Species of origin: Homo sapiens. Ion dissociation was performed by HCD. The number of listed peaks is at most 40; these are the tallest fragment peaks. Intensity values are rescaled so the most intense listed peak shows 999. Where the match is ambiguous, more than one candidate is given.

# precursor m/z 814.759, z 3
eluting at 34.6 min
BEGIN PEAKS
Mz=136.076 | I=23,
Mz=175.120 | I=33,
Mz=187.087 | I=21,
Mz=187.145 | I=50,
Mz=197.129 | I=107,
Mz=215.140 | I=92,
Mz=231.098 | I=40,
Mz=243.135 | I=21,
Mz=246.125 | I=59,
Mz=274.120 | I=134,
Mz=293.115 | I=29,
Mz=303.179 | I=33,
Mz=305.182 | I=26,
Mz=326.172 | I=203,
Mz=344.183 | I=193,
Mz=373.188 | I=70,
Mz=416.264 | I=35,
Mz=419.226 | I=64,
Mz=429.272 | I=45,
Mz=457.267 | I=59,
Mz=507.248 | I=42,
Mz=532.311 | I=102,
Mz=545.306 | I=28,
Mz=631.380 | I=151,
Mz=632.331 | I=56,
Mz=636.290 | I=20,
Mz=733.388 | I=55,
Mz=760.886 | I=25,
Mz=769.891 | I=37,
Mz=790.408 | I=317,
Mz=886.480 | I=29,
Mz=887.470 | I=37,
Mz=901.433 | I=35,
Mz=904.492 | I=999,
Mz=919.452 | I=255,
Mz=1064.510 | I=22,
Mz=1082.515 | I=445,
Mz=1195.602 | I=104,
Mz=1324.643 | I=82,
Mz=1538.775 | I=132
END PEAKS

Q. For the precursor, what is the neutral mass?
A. 2441.255 Da [(m/z − 1.00728) × 3].

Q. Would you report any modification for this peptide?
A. Yes, deamidation on Q17.

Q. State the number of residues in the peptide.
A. It has 20 residues.

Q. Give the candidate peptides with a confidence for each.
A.
1. KLMRDAKIYQIYEGTSQ[+0.9840]IQR | 90%

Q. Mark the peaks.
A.
y9	1082.515
y7	790.408
y8	919.452
y10	1195.602
y6	733.388
y3	416.264
y8-H2O	901.433
y1	175.120
y2	303.179
y4	545.306
Imm-Y	136.076
y9-H2O	1064.510